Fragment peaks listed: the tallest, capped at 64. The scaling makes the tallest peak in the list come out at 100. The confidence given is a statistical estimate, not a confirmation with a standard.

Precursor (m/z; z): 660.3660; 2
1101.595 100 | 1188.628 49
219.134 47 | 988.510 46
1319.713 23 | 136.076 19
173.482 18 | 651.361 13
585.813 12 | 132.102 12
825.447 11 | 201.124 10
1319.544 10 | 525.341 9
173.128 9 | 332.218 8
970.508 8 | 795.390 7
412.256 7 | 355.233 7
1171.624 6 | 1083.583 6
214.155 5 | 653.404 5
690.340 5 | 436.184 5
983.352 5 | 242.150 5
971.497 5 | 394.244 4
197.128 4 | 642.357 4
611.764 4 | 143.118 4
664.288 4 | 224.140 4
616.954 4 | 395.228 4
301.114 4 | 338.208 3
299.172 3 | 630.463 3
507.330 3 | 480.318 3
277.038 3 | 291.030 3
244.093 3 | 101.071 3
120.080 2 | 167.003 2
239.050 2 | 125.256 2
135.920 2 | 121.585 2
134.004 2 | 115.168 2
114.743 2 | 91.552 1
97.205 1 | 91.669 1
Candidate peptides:
1) QLIGIQDGYLSL [99%]
PTMs: none
Calculated monoisotopic mass: 1318.7133 Da
Explained intensity: 72%
Observed mass: 1318.717 Da
Marked peaks:
101.071	a1
132.102	y1
136.076	Y immonium
201.124	y2-H2O
214.155	a2
219.134	y2
224.140	b2-H2O
242.150	b2
244.093	int QD
299.172	int GIQ
301.114	int QDG
332.218	y3
338.208	b3-NH3
355.233	b3
394.244	b4-H2O
395.228	b4-NH3
412.256	b4
507.330	b5-H2O
525.341	b5
651.361	p-H2O++
653.404	b6
795.390	y7
825.447	b8
970.508	b9-H2O
988.510	b9
1083.583	b10-H2O
1101.595	b10
1188.628	b11

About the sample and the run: The sample was sourced from Homo sapiens. Measurement was carried out with no protease digestion. Tandem mass spectra were obtained on Orbitrap Fusion.